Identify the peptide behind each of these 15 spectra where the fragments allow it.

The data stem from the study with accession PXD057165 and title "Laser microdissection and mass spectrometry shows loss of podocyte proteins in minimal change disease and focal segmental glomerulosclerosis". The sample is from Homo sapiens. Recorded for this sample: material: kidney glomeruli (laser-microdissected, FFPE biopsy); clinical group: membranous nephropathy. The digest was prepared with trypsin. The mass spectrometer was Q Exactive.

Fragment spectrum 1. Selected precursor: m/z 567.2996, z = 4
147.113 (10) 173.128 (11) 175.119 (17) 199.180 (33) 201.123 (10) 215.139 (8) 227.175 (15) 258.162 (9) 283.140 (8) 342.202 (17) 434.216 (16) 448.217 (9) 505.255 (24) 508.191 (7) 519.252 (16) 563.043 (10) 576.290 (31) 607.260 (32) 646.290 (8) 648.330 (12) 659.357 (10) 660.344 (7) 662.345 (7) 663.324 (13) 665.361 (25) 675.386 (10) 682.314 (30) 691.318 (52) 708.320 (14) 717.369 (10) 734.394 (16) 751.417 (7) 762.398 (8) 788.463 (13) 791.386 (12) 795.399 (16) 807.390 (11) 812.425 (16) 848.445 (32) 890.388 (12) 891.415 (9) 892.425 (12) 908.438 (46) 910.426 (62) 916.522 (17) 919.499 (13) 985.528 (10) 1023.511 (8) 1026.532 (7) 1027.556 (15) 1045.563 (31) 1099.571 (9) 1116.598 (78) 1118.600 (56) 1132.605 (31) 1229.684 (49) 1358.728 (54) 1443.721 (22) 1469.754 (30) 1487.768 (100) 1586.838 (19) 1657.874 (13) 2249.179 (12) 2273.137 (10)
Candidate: QKHSQAVEELAEQLEQTK(me)R (prob. 70%); or QKHSQAVEELAEQLE(me)QTKR (prob. 15%); or none of these (prob. 15%)
Localization is not certain.
Peak labels (top candidate): 175.119 -> y1, 519.252 -> b9++, 563.043 -> parent-NH3++++, 663.324 -> b6-NH3, 788.463 -> y6, 916.522 -> y7, 1027.556 -> y8-H2O, 1045.563 -> y8, 1099.571 -> y9-NH3, 1116.598 -> y9, 1229.684 -> y10, 1358.728 -> y11, 1469.754 -> y12-H2O, 1487.768 -> y12, 1586.838 -> y13, 1657.874 -> y14

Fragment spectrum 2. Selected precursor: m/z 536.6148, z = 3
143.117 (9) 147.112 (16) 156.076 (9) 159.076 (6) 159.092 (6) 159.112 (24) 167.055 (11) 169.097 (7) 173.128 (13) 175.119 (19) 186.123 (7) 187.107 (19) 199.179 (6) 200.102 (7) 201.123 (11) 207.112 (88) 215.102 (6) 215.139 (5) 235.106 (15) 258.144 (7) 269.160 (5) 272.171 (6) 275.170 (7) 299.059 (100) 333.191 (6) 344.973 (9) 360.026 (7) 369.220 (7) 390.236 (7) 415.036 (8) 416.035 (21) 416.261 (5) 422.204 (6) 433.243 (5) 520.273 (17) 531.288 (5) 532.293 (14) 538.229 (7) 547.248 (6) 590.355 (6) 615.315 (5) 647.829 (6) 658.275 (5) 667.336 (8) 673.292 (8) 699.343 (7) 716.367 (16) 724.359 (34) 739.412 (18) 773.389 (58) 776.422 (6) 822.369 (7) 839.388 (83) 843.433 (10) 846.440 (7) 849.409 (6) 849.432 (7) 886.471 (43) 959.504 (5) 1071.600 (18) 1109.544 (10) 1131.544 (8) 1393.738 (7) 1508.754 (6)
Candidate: VDVGKDQEFTVK(fo)SK (prob. 35%); or none of these (prob. 65%)
Peak labels: 147.112 -> y1, 187.107 -> a2, 215.102 -> b2, 369.220 -> y6++, 390.236 -> y3, 590.355 -> y5, 647.829 -> y11++, 724.359 -> b7-H2O, 849.432 -> y7-NH3, 1109.544 -> y9, 1393.738 -> y12, 1508.754 -> y13

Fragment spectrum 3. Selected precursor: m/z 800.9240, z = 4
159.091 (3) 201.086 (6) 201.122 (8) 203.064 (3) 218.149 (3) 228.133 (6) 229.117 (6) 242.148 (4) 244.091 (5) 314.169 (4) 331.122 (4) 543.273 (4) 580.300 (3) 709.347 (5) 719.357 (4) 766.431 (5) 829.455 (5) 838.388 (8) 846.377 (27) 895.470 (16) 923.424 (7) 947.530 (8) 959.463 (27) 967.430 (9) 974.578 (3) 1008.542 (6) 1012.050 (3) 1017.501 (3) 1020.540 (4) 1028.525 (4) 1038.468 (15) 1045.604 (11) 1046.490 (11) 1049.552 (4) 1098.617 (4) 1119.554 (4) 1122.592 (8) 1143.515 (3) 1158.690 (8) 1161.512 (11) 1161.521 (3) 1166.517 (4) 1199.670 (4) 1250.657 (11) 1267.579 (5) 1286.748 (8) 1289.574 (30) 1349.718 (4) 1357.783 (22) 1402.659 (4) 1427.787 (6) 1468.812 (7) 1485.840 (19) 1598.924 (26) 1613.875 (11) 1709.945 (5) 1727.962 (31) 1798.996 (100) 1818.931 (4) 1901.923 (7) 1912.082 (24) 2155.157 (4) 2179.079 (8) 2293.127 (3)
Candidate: KLEGDSTDLSDQIAELQAQIAELK(me)MQLAK (prob. 65%); or KLEGDSTDLSDQIAELQAQIAE(me)LKMQLAK (prob. 15%); or none of these (prob. 20%)
Localization is not certain.
Peak labels (top candidate): 201.086 -> internal AE, 201.122 -> y2-NH3, 203.064 -> internal DS, 218.149 -> y2, 229.117 -> internal DL, 242.148 -> internal QI, 244.091 -> internal DQ, 314.169 -> internal IAE, 331.122 -> internal SDQ, 543.273 -> b5, 846.377 -> b8, 947.530 -> y17-H2O++, 959.463 -> b9, 974.578 -> y8, 1012.050 -> y18-NH3++, 1045.604 -> y9, 1046.490 -> b10, 1143.515 -> b11-H2O, 1158.690 -> y10, 1161.521 -> b11, 1286.748 -> y11, 1289.574 -> b12, 1357.783 -> y12, 1402.659 -> b13, 1468.812 -> y13-NH3, 1485.840 -> y13, 1598.924 -> y14, 1709.945 -> y15-H2O, 1727.962 -> y15, 1798.996 -> y16, 1912.082 -> y17, 2155.157 -> y19

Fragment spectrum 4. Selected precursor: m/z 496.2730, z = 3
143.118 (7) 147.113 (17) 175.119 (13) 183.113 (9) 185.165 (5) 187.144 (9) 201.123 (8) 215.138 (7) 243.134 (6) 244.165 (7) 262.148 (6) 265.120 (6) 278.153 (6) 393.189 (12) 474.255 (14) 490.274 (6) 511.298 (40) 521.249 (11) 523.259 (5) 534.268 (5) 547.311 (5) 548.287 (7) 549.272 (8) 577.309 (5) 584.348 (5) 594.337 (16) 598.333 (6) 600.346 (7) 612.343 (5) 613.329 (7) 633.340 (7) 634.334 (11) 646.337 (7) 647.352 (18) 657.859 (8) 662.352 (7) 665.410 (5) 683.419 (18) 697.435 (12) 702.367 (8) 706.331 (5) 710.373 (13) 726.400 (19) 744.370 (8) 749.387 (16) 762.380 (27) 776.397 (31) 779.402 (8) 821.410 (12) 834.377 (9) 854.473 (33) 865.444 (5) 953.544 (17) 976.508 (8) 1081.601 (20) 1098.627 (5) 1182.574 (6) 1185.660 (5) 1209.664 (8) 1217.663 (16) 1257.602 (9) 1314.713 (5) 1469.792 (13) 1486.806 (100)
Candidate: RK(me)PDTIEVQQMK (prob. 70%); or RKPD(me)TIEVQQMK (prob. 10%); or R(me)KPDTIEVQQMK (prob. 5%)
Localization is not certain.
Peak labels (top candidate): 147.113 -> y1, 278.153 -> y2, 490.274 -> parent-H2O+++, 511.298 -> b4, 534.268 -> y4, 584.348 -> a5, 594.337 -> b5-H2O, 612.343 -> b5, 633.340 -> y5, 744.370 -> y6-H2O, 762.380 -> y6, 854.473 -> b7, 953.544 -> b8, 976.508 -> y8, 1081.601 -> b9, 1209.664 -> b10, 1486.806 -> parent

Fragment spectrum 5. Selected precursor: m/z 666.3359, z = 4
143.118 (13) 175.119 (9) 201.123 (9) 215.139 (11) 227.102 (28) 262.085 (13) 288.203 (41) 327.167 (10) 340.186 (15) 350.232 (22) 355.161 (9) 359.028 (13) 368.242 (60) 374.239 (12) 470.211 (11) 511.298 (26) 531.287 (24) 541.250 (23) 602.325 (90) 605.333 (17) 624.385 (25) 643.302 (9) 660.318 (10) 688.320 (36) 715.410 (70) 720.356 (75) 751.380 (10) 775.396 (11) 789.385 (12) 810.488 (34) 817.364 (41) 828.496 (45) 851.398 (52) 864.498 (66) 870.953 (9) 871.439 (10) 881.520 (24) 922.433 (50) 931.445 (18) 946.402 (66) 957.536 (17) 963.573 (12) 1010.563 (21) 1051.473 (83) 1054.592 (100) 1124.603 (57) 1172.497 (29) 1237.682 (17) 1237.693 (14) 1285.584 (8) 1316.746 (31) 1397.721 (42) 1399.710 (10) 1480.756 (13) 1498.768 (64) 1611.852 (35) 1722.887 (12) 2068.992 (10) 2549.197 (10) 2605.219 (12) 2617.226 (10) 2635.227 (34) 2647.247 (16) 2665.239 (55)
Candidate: FSK(me)VEDMAELTC(cam)LNEASVLHNLK (prob. 70%); or FSKVE(me)DMAELTC(cam)LNEASVLHNLK (prob. 15%); or none of these (prob. 15%)
Localization is not certain.
Peak labels (top candidate): 374.239 -> y3, 511.298 -> y4, 605.333 -> b5, 624.385 -> y5, 720.356 -> b6, 810.488 -> y7, 851.398 -> b7, 864.498 -> y8-NH3, 870.953 -> y15++, 881.520 -> y8, 922.433 -> b8, 1010.563 -> y9, 1051.473 -> b9, 1124.603 -> y10, 1237.693 -> y11, 1397.721 -> y12, 1480.756 -> y13-H2O, 1498.768 -> y13, 1611.852 -> y14, 1722.887 -> y15-H2O

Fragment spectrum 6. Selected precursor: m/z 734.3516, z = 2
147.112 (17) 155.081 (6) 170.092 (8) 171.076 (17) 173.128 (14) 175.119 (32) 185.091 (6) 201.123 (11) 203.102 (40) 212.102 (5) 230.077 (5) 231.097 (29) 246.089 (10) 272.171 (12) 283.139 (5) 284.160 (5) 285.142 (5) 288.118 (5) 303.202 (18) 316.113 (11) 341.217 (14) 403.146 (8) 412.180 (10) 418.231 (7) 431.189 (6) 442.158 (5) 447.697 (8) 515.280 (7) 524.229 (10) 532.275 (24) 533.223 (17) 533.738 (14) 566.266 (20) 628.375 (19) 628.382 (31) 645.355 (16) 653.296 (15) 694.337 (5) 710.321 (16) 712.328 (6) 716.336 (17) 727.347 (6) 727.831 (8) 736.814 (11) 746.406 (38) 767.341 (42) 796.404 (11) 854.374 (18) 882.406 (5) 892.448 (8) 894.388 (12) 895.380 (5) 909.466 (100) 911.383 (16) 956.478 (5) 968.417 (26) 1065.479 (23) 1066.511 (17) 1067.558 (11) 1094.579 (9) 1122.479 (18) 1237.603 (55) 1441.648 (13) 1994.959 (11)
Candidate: TEGDGVYTLNDK(fo)K (prob. 90%)
Modified residues: formylation on K12
Molecular formula: C62H98N16O25
Peak labels: 147.112 -> y1, 203.102 -> a2, 230.077 -> internal GDG, 231.097 -> b2, 288.118 -> b3, 303.202 -> y2, 403.146 -> b4, 418.231 -> y3, 442.158 -> b5-H2O, 532.275 -> y4, 645.355 -> y5, 746.406 -> y6, 909.466 -> y7, 1237.603 -> y11

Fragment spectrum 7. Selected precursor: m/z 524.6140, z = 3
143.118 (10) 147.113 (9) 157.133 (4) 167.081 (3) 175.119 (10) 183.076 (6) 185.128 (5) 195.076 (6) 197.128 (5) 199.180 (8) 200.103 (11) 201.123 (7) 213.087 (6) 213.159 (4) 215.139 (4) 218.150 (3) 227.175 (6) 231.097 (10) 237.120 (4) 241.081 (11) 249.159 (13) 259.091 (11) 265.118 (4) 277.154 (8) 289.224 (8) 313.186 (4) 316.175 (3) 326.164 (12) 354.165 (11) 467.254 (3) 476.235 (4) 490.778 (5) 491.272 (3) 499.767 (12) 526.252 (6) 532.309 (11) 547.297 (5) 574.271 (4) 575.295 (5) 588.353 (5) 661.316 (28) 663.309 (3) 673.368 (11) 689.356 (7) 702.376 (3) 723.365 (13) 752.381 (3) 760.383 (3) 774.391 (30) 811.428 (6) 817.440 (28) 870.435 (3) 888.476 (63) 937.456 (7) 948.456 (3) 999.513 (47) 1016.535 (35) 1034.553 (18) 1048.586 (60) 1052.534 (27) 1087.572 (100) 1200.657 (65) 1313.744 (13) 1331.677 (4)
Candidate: EEILAQAKENEK(ac)K (prob. 75%); or EEILAQAK(ac)ENEKK (prob. 10%); or none of these (prob. 15%)
Localization is not certain.
Peak labels (top candidate): 143.118 -> K(ac) immonium, 147.113 -> y1, 157.133 -> internal LA-CO, 185.128 -> internal LA, 199.180 -> internal IL-CO, 200.103 -> internal AQ, 227.175 -> internal IL, 231.097 -> a2, 241.081 -> b2-H2O, 259.091 -> b2, 313.186 -> internal LAQ, 354.165 -> b3-H2O, 499.767 -> y8-H2O++, 817.440 -> y6, 888.476 -> y7, 999.513 -> y8-NH3, 1016.535 -> y8, 1087.572 -> y9, 1200.657 -> y10, 1313.744 -> y11

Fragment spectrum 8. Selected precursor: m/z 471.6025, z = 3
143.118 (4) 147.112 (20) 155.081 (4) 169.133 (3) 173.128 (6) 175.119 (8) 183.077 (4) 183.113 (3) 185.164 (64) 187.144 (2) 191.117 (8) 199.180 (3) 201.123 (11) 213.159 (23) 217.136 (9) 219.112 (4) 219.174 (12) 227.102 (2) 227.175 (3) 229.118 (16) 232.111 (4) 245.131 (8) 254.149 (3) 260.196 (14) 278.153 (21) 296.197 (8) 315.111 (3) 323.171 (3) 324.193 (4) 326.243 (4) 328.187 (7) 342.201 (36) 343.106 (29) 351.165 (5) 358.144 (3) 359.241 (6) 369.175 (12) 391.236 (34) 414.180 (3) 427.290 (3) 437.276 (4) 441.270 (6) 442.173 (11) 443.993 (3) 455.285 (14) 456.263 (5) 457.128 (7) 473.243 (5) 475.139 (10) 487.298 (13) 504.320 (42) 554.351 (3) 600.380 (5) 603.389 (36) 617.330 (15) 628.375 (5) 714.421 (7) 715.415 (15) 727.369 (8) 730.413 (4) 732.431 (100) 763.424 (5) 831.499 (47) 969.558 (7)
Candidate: (fo)-VTIMPKDIQLAR (prob. 20%); or VTIMPK(fo)DIQLAR (prob. 20%); or none of these (prob. 60%)
Localization is not certain.
Peak labels (top candidate): 175.119 -> y1, 201.123 -> a2, 229.118 -> b2, 324.193 -> b3-H2O, 342.201 -> b3, 359.241 -> y3, 473.243 -> b4, 487.298 -> y4, 600.380 -> y5, 715.415 -> y6

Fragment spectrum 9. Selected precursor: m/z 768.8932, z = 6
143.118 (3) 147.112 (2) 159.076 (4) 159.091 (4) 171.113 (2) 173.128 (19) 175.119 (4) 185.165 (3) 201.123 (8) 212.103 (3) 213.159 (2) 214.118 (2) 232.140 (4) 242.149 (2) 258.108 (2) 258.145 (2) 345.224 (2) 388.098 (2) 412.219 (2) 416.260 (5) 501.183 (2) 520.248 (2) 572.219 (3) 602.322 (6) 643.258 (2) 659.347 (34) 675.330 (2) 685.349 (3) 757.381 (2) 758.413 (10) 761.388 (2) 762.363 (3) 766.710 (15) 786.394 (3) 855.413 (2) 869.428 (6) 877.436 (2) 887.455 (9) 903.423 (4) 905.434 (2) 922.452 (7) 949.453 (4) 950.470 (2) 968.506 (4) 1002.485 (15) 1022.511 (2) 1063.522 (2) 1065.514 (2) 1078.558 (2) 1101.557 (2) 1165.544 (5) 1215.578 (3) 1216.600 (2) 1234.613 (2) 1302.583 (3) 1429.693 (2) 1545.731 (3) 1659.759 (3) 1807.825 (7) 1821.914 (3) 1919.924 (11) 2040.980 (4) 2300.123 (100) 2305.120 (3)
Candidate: SIVDYKPNLDLLEQQHQLIQEALIFDNKHTN(deam)YTMEHIR (prob. 50%); or none of these (prob. 50%)
Peak labels: 173.128 -> a2, 175.119 -> y1, 201.123 -> b2, 685.349 -> y5, 786.394 -> y6, 949.453 -> y7, 1165.544 -> y9, 1302.583 -> y10, 1659.759 -> y13, 1821.914 -> b31-NH3++, 1919.924 -> y15

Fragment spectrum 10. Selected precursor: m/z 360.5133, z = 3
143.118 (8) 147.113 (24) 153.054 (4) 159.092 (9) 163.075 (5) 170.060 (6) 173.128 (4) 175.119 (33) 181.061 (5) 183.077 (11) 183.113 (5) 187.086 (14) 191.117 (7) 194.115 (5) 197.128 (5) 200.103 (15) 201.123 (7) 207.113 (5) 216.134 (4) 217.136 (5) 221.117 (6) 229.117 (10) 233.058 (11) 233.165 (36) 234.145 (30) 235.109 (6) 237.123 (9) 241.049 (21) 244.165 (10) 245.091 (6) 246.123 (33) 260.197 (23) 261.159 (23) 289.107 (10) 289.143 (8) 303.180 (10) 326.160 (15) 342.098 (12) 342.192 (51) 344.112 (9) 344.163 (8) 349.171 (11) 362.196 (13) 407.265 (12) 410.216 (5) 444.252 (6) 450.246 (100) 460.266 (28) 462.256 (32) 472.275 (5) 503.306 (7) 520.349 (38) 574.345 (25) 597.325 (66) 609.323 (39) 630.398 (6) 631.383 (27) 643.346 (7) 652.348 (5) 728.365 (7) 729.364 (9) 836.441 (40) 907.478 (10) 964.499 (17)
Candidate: DGADFAK(me)WR (prob. 40%); or none of these (prob. 60%)
Peak labels: 159.092 -> W immonium, 175.119 -> y1, 503.306 -> y3, 574.345 -> y4, 836.441 -> y6, 907.478 -> y7, 964.499 -> y8

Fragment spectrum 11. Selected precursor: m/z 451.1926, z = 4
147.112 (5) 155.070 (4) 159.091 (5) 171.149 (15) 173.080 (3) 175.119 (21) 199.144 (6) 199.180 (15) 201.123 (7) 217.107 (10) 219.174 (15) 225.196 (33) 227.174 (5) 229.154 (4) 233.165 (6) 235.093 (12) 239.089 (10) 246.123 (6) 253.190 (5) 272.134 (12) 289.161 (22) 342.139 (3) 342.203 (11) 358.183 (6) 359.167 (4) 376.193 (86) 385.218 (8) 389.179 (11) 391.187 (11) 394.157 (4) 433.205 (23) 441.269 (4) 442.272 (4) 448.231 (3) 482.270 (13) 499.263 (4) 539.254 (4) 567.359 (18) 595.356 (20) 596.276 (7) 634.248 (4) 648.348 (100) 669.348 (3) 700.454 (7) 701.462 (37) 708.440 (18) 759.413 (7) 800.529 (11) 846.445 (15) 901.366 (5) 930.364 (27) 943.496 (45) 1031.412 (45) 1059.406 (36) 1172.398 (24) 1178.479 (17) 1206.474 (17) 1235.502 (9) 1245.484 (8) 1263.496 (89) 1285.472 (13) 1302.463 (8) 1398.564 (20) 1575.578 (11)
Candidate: LISWYDNEFGYSNR with a calcium ion in place of two protons (+37.947 Da); the site is not settled (prob. 90%)
Peak labels: 159.091 -> W immonium, 175.119 -> y1, 199.180 -> a2, 227.174 -> b2, 272.134 -> y2-NH3, 289.161 -> y2, 358.183 -> y3-H2O, 359.167 -> y3-NH3, 376.193 -> y3, 482.270 -> b4-H2O, 539.254 -> y4, 596.276 -> y5, 1031.412 -> a8, 1059.406 -> b8, 1178.479 -> a9, 1206.474 -> b9, 1235.502 -> a10, 1245.484 -> b10-H2O, 1263.496 -> b10, 1302.463 -> y10, 1575.578 -> y12

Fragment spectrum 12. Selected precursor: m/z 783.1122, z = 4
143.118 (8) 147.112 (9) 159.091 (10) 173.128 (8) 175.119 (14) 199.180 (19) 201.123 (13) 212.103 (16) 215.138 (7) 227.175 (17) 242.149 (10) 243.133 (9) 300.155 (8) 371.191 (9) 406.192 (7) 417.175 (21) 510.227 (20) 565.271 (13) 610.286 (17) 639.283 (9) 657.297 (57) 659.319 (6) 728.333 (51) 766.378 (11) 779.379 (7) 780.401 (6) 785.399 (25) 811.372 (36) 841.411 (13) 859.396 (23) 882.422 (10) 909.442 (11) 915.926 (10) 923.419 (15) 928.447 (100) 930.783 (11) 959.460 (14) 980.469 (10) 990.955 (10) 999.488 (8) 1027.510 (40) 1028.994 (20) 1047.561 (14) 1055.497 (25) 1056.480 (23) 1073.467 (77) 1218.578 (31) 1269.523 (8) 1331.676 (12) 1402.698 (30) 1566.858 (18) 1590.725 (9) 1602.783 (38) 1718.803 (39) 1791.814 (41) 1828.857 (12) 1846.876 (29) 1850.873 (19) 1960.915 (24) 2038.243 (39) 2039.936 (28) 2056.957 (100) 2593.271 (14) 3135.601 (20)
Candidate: GSIHDFPGFDPNQDAEALYTAMK(me)GFGSDK (prob. 80%); or none of these (prob. 20%)
Peak labels: 147.112 -> y1, 406.192 -> y4, 417.175 -> internal DFPG, 510.227 -> b5, 610.286 -> y6, 639.283 -> b6-H2O, 657.297 -> b6, 766.378 -> y14++, 811.372 -> b8, 859.396 -> y16++, 980.469 -> y18++, 1028.994 -> y19++, 1073.467 -> b10, 1218.578 -> y11, 1331.676 -> y12, 1402.698 -> y13, 1602.783 -> y15, 1828.857 -> y17-NH3, 2039.936 -> y19-NH3, 2056.957 -> y19

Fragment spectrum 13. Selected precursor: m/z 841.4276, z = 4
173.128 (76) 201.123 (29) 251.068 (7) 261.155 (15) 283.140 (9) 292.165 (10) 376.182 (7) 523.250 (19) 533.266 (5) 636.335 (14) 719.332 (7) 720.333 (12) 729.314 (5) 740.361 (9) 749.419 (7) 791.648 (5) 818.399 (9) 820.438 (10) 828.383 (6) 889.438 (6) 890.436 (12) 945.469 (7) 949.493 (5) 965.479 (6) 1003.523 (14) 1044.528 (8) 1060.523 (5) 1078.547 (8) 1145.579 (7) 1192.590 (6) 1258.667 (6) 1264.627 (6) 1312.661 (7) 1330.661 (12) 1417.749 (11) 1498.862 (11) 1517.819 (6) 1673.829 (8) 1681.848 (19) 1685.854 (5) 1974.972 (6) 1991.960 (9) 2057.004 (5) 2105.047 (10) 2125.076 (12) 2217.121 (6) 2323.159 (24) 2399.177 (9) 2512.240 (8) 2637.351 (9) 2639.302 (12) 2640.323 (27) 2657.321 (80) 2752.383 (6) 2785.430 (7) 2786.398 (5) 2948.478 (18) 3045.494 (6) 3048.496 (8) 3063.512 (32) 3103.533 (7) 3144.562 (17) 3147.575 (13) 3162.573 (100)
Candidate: SIVDYKPNLDLLEQQHQLIQEALIFDNK with a calcium ion in place of two protons (+37.947 Da) (unlocalised) (prob. 90%)
Peak labels: 173.128 -> a2, 201.123 -> b2, 261.155 -> y2, 292.165 -> internal YK, 376.182 -> y3, 523.250 -> y4, 636.335 -> y5, 749.419 -> y6, 949.493 -> y8, 1060.523 -> y9-NH3, 1145.579 -> b10, 1258.667 -> b11, 1681.848 -> parent++, 1991.960 -> y16, 2105.047 -> y17, 2639.302 -> y22-H2O, 2640.323 -> y22-H2O isotope, 2657.321 -> y22, 2785.430 -> y23, 2948.478 -> y24, 3045.494 -> y25-H2O, 3063.512 -> y25, 3144.562 -> y26-H2O, 3162.573 -> y26

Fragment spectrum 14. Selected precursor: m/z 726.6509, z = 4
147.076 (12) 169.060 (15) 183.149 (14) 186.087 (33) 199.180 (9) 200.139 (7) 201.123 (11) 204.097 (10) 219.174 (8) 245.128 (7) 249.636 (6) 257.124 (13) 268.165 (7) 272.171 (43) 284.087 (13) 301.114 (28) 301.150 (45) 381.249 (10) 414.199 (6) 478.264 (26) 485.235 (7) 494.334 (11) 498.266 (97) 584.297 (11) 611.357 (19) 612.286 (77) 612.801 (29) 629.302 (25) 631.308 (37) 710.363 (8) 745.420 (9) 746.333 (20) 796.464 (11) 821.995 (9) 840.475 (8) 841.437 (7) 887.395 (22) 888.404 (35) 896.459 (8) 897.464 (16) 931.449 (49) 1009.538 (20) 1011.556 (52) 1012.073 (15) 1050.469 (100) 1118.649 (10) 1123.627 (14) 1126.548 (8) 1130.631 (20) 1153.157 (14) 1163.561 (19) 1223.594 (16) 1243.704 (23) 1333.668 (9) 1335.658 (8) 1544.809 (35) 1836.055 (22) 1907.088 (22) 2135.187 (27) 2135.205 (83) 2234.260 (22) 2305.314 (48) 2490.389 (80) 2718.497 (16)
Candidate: GQDLGQAVLDAGHSVSTLEK(me)TLPQLLAK (prob. 25%); or GQDLGQAVLDAGHSVSTLE(me)KTLPQLLAK (prob. 5%); or none of these (prob. 70%)
Localization is not certain.
Peak labels (top candidate): 169.060 -> b2-NH3, 186.087 -> b2, 200.139 -> y2-H2O, 201.123 -> y2-NH3, 257.124 -> internal GQA, 284.087 -> b3-NH3, 301.114 -> b3, 414.199 -> b4, 745.420 -> y21+++, 931.449 -> b19-NH3++, 1011.556 -> y19++, 1153.157 -> y22++, 1836.055 -> y17, 1907.088 -> y18, 2135.205 -> y20, 2234.260 -> y21, 2305.314 -> y22, 2490.389 -> y24, 2718.497 -> y26

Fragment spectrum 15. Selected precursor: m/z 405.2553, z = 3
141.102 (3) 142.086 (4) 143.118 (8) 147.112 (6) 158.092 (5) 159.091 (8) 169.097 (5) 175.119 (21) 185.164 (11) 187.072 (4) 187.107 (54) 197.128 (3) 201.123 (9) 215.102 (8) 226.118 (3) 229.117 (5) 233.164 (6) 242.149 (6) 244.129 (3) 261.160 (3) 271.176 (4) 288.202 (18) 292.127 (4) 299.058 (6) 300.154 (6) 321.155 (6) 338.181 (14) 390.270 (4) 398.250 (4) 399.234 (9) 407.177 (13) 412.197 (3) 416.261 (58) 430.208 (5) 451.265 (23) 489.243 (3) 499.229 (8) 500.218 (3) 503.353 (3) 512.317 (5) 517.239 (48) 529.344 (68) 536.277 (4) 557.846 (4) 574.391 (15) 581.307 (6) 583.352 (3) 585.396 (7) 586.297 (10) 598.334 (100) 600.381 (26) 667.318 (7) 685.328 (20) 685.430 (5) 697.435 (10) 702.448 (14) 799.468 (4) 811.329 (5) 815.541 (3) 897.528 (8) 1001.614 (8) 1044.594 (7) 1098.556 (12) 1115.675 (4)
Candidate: VLDALQAIK(me)TK (prob. 35%); or none of these (prob. 65%)
Peak labels: 147.112 -> y1, 185.164 -> a2, 390.270 -> y3, 503.353 -> y4, 557.846 -> y10++, 574.391 -> y5, 685.430 -> y6-NH3, 702.448 -> y6, 815.541 -> y7, 1001.614 -> y9